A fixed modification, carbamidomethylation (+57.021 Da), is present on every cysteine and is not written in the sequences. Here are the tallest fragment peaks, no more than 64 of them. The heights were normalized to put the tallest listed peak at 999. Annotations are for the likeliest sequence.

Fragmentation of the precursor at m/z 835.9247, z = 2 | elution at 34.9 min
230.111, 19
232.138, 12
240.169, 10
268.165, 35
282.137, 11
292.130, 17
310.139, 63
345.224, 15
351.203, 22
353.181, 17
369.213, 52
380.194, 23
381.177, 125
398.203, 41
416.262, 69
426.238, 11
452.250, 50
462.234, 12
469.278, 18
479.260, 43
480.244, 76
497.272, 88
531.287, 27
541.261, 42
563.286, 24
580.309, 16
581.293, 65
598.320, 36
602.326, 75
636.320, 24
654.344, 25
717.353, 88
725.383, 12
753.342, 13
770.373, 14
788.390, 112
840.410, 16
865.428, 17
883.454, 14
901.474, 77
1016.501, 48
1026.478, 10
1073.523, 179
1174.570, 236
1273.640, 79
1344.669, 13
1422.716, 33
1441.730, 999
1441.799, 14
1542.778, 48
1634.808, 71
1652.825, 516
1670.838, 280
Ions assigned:
y2	232.138
y3	345.224
y4	416.262
y5	531.287
y6	602.326
y7	717.353
y8	788.390
y9	901.474
y10	1016.501
y11	1073.523
y12	1174.570
y13	1273.640
y14	1344.669
y15	1441.730
y16	1542.778
b2	230.111
b4	398.203
b5	497.272
b6	598.320
b8	770.373
b9	883.454
b3-NH3	310.139
b4-H2O	380.194
b4-NH3	381.177
b5-H2O	479.260
b5-NH3	480.244
b6-H2O	580.309
b6-NH3	581.293
b8-NH3	753.342
a5	469.278
p	1670.838
int. PAV	268.165
int. TPAV	369.213
int. PAVTG	426.238
int. PAVTGD	541.261
Best match: QTPAVTGDLADADALGR (99%)
Mods: none

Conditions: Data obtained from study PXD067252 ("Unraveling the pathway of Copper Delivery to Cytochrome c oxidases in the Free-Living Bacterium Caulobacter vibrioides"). The biological material was derived from Caulobacter vibrioides NA1000. Sample details: strain: NA1000; material: whole cells. The digestion used trypsin. Spectra were acquired on timsTOF Pro.